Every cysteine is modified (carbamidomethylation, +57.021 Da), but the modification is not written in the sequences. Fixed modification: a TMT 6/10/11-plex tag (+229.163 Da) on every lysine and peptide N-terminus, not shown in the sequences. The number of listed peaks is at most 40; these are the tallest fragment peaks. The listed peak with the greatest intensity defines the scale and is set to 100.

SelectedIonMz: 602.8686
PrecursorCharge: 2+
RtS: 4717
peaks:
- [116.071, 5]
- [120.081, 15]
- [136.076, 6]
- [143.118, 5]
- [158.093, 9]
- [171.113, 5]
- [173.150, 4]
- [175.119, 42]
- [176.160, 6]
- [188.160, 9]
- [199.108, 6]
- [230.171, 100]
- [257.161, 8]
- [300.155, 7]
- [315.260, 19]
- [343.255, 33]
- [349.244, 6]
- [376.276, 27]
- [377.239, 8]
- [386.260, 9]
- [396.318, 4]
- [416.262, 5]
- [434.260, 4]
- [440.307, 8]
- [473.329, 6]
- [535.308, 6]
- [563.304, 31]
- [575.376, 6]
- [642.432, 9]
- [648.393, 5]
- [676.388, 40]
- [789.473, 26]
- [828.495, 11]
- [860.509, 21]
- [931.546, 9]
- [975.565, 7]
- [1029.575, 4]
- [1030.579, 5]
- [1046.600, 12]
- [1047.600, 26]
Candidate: FGELLAAVR (confident, 99%)
PTMs: only the fixed ones
Chemical formula: C53[13C]4H94N13[15N]O14
Mass error: +4.0 ppm
Bonds covered: 8 of 8
From protein: Tripartite motif-containing protein 16 (Trim16, Q99PP9)
Position in protein: 211-219
Species: Mus musculus
Peaks accounted for: 175.119: y1, 416.262: y4, 642.432: y6, 828.495: y8, 377.239: b1, 434.260: b2, 563.304: b3, 676.388: b4, 789.473: b5, 860.509: b6, 931.546: b7, 158.093: y1-NH3, 257.161: y2-NH3, 349.244: a1, 535.308: a3, 648.393: a4, 143.118: int(AV-CO), 171.113: int(AV), 300.155: int(GEL), 120.081: imm. F, 230.171: tag ion

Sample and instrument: Biological source: Mus musculus. Sample conditions: material: skeletal muscle. Proteins were cut into peptides with trypsin. The instrument in this experiment was Q Exactive HF.